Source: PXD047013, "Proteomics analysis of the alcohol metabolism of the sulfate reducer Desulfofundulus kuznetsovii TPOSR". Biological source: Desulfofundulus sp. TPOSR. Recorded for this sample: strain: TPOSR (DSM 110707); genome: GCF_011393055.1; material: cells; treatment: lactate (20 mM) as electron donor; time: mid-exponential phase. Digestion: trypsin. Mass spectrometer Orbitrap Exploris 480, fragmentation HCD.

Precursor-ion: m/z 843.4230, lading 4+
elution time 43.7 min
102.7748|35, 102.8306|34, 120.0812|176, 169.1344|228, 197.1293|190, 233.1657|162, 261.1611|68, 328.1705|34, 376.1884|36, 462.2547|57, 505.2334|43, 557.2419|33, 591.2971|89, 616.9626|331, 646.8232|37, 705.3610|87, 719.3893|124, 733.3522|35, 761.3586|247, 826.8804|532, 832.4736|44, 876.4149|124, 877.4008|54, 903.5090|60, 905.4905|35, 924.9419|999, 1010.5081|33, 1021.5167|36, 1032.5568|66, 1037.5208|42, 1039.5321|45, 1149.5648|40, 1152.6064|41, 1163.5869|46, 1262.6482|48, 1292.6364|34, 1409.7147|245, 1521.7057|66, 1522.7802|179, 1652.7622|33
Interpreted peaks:
462.2547: y(3) +IC[Propionamide]R
591.2971: y(4) +E
719.3893: y(5) +K
832.4736: y(6) +I
903.5090: y(7) +A
1032.5568: y(8) +E
1163.5869: y(9) +M
1292.6364: y(10) +E
646.8232: y(10)(2+)
1521.7057: y(13) +GGD
761.3586: y(13)(2+)
1652.7622: y(14) +M
826.8804: y(14)(2+)
876.4149: y(15)(2+) +V
924.9419: y(16)(2+) +P
616.9626: y(16)(3+)
1037.5208: y(28)(3+)
261.1611: b(2) +FL
376.1884: b(3) +D
505.2334: b(4) +E
1039.5321: b(9)
1152.6064: b(10) +I
1409.7147: b(13) +EAG
705.3610: b(13)(2+)
1522.7802: b(14) +I
1021.5167: b(9)-H2O
233.1657: a(2)
169.1344: int PV-CO
197.1293: int PV
328.1705: int PVM
557.2419: int PVMGGD
120.0812: immonium F
Matches:
#1 FLDEIGVHQIEAGIPVMGGDEMEAIKEIC[Propionamide]R (very strong, 99%)
Elemental formula: C146H236N38O47S3
Share of listed intensity explained: 94%
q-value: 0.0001